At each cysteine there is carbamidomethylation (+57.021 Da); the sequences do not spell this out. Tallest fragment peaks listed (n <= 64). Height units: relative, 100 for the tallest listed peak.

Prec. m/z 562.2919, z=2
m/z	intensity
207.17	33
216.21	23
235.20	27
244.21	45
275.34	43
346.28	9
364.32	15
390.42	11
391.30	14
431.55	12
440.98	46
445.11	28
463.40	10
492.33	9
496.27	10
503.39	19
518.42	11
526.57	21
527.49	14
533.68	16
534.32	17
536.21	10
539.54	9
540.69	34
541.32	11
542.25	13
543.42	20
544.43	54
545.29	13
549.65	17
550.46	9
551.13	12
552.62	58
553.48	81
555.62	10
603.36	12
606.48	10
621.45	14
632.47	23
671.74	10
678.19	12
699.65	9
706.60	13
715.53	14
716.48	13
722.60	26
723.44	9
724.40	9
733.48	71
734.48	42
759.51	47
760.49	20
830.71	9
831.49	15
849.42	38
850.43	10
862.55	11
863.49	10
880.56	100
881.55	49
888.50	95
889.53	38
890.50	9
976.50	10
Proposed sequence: GWFTEIDKK
Certainty: near certain
PTMs: none
Elemental formula: C53H78N12O15
Mass error: -1.5 ppm
Explained intensity: 41%
Backbone bonds with an ion: 6 of 8
Peak annotations: 275.34 [y2] | 390.42 [y3] | 503.39 [y4] | 632.47 [y5] | 733.48 [y6] | 880.56 [y7] | 440.98 [y7²⁺] | 244.21 [b2] | 391.30 [b3] | 492.33 [b4] | 621.45 [b5] | 849.42 [b7] | 862.55 [y7-H2O] | 603.36 [b5-H2O] | 831.49 [b7-H2O] | 216.21 [a2] | 553.48 [precursor-H2O²⁺] | 850.43 [b7 M+1] | 881.55 [y7 M+1]

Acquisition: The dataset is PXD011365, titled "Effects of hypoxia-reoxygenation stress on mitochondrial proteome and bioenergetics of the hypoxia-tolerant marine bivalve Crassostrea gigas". Organism of origin: Magallana gigas. The sample: material: gill mitochondria; extract: phosphoprotein-enriched mitochondrial proteins. The proteins had been digested by trypsin. MS2 resolution: low (0.5 m/z tolerance).